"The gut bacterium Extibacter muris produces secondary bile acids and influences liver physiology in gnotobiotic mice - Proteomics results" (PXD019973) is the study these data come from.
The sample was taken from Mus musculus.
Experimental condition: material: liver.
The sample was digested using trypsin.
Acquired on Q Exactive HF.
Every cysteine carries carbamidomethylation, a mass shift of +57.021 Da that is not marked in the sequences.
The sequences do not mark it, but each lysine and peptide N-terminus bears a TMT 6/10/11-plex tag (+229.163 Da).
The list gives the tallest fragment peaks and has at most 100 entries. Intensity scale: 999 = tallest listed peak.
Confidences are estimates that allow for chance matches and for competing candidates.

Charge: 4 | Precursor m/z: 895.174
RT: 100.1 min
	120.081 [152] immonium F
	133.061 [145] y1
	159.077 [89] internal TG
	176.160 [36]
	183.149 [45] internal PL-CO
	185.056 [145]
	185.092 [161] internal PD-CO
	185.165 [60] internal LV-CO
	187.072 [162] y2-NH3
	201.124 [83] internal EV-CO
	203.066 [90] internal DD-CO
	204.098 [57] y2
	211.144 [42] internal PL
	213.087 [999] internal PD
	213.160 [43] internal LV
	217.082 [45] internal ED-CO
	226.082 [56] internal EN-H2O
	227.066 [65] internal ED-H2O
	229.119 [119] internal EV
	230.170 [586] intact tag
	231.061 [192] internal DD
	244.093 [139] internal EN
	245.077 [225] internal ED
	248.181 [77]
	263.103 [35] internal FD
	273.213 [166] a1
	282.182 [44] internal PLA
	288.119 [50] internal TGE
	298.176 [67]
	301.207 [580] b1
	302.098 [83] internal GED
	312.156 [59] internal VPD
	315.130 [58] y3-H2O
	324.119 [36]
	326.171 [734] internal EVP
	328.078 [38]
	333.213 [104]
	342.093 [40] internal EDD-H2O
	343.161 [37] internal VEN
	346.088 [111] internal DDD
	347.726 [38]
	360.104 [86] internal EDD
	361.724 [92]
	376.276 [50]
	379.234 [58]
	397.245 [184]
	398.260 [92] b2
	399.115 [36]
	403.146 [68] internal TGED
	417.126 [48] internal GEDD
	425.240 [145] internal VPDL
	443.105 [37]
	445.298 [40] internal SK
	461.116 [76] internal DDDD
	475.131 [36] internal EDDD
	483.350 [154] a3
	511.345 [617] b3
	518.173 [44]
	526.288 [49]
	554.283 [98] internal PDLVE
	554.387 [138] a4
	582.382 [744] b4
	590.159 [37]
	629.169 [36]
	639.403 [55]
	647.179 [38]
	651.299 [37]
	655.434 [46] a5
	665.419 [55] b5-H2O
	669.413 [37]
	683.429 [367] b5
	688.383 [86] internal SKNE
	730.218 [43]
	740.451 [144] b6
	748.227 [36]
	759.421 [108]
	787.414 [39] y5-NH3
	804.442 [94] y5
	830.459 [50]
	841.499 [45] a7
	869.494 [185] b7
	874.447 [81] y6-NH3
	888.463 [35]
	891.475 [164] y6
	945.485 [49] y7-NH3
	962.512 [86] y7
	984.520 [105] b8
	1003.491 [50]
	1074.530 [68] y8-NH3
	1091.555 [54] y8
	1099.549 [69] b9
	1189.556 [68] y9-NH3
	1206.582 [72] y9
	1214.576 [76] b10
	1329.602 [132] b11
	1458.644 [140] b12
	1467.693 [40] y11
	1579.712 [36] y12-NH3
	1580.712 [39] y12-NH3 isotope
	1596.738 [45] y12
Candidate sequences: {"APLATGEDDDDEVPDLVENFDEASKNEAN": "confident, 99%"}
Formula: C145[13C]8H235N35[15N]2O61
Source protein: Transcription factor BTF3 (Btf3, Q64152)
Residues: 176-204
Taxon: Mus musculus
Observed mass: 3576.667 Da